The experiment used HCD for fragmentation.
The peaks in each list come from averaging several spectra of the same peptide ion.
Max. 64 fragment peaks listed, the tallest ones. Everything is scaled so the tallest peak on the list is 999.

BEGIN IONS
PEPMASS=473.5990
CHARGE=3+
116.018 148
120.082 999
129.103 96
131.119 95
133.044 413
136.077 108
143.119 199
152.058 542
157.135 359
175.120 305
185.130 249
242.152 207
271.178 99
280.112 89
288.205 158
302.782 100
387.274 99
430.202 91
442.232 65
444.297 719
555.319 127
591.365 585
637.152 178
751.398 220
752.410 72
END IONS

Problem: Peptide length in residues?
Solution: The peptide is 12 residues long.

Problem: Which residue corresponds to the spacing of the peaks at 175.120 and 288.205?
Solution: The gap equals 113.085 and corresponds to leucine or isoleucine (L/I), which has a residue mass of 113.084.

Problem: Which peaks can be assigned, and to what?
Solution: 175.120 (y1), 288.205 (y2), 387.274 (y3), 444.297 (y4), 591.365 (y5), 751.398 (y6), 185.130 (b2), 555.319 (b5), 271.178 (y2-NH3), 157.135 (a2), 242.152 (LQ internal), 120.082 (imm(F)), 133.044 (imm(C(cam))), 752.410 (y6 M+1)

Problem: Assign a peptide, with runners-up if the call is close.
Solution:
* ALLQELC[+57.0215]FGVLR	99%

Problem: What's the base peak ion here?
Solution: Peak m/z 120.082 -> imm(F): the immonium ion of phenylalanine.

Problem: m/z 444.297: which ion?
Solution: The signal at m/z 444.297 is annotated y4: the last 4 residues (GVLR), charge 1+.

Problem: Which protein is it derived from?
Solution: Ribosomal RNA small subunit methyltransferase B (rsmB, P36929), residues 42 to 53.

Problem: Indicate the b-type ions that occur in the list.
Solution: b2 and b5.